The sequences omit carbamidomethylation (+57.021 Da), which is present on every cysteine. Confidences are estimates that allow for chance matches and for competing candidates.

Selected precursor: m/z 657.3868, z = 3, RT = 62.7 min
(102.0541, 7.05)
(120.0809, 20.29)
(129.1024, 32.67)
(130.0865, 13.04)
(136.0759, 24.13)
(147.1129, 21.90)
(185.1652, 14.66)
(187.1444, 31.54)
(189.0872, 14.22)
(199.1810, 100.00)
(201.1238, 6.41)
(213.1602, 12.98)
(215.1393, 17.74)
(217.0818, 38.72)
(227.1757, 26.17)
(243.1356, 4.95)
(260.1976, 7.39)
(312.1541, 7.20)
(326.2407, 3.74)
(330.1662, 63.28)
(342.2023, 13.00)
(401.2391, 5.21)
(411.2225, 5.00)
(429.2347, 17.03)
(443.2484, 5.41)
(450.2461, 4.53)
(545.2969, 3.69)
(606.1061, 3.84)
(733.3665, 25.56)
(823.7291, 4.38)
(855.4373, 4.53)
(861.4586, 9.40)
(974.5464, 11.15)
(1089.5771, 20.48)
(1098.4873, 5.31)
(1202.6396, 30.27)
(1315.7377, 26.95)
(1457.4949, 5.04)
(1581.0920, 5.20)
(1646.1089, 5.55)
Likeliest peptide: LLSELVLLDLKTENELK (99%)
PTMs: none
Molecular formula: C89H156N20O29
Theoretical neutral mass: 1969.1347 Da
Precursor mass error: +2.0 ppm
Bond coverage: 10 of 16
Protein: Antigen p83/100 (TPE_2735, S5ZR96)
Location: 419-435
Annotation: 199.18 a2 | 330.17 LSE internal | 217.08 SE internal | 129.10 y1-18 | 1202.64 y10 | 1315.74 y11 | 227.18 b2 | 733.37 y6 | 147.11 y1 | 1089.58 y9 | 429.23 SELV internal | 185.17 LV-28 internal | 189.09 SE-28 internal | 130.09 y1-17 | 342.20 ELV internal | 213.16 LV internal | 974.55 y8 | 861.46 y7 | 260.20 y2 | 312.15 LSE-18 internal | 102.05 imm E | 201.12 LS internal | 443.25 b4 | 243.14 y4-18^2 | 326.24 LVL internal | 545.30 y9^2

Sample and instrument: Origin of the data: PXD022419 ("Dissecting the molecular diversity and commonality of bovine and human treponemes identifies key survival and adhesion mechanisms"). Recorded for this sample: organism: Treponema pedis; material: cell pellet. For digestion, trypsin was used. Instrument for these spectra: Q Exactive.